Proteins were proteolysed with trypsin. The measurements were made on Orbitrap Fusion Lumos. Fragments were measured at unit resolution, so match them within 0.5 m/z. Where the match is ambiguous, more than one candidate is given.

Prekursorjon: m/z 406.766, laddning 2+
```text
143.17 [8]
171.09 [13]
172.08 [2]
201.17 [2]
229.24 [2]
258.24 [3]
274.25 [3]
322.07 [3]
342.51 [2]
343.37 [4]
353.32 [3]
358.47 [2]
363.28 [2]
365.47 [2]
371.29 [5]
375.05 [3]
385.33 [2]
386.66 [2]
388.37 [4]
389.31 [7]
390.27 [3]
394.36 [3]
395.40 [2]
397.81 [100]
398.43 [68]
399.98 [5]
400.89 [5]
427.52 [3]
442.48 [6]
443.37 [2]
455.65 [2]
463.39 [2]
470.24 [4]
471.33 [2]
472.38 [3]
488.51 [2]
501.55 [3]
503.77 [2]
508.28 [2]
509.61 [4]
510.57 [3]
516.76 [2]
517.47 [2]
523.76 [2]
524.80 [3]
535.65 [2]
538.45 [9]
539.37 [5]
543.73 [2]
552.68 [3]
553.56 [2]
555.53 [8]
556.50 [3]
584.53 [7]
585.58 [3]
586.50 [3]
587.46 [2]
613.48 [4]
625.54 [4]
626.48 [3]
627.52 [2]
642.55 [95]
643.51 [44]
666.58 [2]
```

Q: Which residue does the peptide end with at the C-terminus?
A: The residue is lysine (K).

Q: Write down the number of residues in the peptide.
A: Length: 8 residues.

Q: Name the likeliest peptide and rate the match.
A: {"GISIVPVK": "98%"}

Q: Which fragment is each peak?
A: 343.37 y_3; 555.53 y_5; 642.55 y_6; 171.09 b_2; 258.24 b_3; 371.29 b_4; 666.58 b_7; 229.24 y_2-NH3; 538.45 y_5-NH3; 625.54 y_6-NH3; 353.32 b_4-H2O; 143.17 a_2; 397.81 prec-H2O²⁺; 556.50 y_5 13C; 643.51 y_6 13C

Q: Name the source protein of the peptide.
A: FAD-binding PCMH-type domain-containing protein (SELMODRAFT_444585, D8SBA3), residues 958 to 965 (shared; other genes: 1).

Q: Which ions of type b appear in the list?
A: b2, b3, b4 and b7.

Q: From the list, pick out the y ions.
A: y3, y5 and y6.